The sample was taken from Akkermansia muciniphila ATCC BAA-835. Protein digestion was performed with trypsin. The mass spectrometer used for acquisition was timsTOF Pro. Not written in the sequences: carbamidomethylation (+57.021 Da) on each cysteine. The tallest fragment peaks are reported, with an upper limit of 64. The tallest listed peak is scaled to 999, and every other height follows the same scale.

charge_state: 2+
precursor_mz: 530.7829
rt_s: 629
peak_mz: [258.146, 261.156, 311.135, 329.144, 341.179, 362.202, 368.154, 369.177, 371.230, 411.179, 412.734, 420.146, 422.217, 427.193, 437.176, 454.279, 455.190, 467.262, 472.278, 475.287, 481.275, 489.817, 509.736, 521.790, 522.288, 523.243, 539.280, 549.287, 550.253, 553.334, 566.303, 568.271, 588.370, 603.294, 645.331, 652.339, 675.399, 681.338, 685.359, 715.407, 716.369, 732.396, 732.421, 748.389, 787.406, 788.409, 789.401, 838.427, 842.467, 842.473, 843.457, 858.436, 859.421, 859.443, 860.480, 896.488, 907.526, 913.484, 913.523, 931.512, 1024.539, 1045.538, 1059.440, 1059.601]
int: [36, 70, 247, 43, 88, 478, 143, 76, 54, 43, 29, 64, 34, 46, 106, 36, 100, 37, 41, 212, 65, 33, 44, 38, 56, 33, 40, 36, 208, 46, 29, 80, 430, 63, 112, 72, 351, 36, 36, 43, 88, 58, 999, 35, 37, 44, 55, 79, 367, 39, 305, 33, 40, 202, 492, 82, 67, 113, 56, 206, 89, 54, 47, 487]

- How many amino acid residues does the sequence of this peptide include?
  It contains 10 residues.

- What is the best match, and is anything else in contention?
  1. EAQGSLLTNK, probability 99%

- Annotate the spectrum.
  y2 (261.156); b3-H2O (311.135); b3 (329.144); y3 (362.202); b4-H2O (368.154); internal GSLL (371.230); b5-H2O (455.190); y4 (475.287); b6-H2O (568.271); y5 (588.370); y6 (675.399); y7 (732.421); y8-H2O (842.473); y8-NH3 (843.457); y8 (860.480); y9 (931.512)